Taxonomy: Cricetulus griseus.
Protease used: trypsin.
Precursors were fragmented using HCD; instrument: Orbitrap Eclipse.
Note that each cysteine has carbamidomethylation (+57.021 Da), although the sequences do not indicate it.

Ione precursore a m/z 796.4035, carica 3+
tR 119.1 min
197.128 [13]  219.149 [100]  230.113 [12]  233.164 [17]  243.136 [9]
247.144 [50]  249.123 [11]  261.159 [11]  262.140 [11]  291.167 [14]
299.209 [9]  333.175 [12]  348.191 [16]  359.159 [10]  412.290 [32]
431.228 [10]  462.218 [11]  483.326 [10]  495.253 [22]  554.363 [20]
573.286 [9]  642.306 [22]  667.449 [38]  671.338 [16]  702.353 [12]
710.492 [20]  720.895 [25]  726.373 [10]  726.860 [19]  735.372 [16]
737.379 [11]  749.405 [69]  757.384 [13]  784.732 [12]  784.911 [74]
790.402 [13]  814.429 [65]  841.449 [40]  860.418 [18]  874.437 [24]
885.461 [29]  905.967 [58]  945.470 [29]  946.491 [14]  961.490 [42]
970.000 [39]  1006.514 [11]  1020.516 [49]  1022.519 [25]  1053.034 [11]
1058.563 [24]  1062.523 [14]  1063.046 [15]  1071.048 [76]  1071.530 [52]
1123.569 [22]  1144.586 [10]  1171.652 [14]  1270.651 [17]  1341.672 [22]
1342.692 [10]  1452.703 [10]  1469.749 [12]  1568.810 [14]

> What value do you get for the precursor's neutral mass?
2386.189 Da. Working: subtract the proton mass 1.00728 from the m/z, then multiply by 3.

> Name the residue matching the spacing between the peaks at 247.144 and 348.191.
Measured gap 101.047 versus residue mass 101.048: a match to threonine (T).

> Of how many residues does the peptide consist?
Number of residues: 22.

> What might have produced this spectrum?
* VFTTQELVQAFTHAPAALEADK	90%

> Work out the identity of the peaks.
219.149: a2
230.113: int TQ
243.136: int EL
247.144: b2
249.123: int FT
262.140: y2
333.175: y3
348.191: b3
431.228: b4-H2O
462.218: y4
671.338: y13++
726.373: y14-H2O++
726.860: y14-NH3++
735.372: y14++
784.911: y15++
790.402: precursor-H2O+++
814.429: y8
841.449: y16++
885.461: y9
905.967: y17++
961.490: y18-NH3++
970.000: y18++
1020.516: y19++
1022.519: y10
1062.523: y20-NH3++
1071.048: y20++
1123.569: y11
1144.586: y21++
1270.651: y12
1341.672: y13
1452.703: y14-NH3
1469.749: y14
1568.810: y15

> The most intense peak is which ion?
Ion: a2. m/z: 219.149. Corresponds to the first 2 residues (VF), charge 1+, minus CO.

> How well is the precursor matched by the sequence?
Referenced to the computed m/z of 796.4129, the error is -11.8 ppm.

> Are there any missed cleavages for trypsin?
No missed cleavages.